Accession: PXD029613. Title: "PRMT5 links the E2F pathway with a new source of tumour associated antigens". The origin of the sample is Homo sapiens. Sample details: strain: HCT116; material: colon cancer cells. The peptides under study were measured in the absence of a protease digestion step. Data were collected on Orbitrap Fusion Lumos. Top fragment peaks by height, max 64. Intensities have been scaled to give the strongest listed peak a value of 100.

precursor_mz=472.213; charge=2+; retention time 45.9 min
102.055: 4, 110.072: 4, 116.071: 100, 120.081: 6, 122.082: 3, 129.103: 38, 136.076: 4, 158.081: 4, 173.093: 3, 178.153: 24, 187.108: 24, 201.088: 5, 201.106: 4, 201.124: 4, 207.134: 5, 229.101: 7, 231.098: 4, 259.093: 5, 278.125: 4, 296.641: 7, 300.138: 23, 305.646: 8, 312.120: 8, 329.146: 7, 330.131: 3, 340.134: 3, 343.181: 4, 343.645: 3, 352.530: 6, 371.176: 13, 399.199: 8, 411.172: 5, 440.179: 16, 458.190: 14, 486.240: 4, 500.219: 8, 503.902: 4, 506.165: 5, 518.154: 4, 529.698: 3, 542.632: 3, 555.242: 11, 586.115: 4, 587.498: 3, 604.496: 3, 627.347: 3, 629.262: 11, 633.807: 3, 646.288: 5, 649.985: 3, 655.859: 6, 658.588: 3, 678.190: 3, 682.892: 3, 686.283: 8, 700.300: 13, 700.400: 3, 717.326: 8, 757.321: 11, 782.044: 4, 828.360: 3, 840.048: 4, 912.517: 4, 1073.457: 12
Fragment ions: 102.055 is a1 | 116.071 is y1 | 187.108 is y2 | 231.098 is a2 | 259.093 is b2 | 300.138 is int. PMA | 312.120 is b3-H2O | 329.146 is int. EAQ | 330.131 is b3 | 371.176 is y4-H2O | 440.179 is b4-H2O | 458.190 is b4 | 486.240 is y5 | 555.242 is b5 | 686.283 is b6 | 757.321 is b7 | 828.360 is b8
Peptide: EEAQPMAAP
Certainty: 99%
Monoisotopic mass: 942.4117 Da; Share of listed intensity explained: 48%; Bond coverage: 7 of 8; Protein match: EP300-interacting inhibitor of differentiation 1 (EID1, Q9Y6B2); Taxon: Homo sapiens; Measured neutral mass: 942.411 Da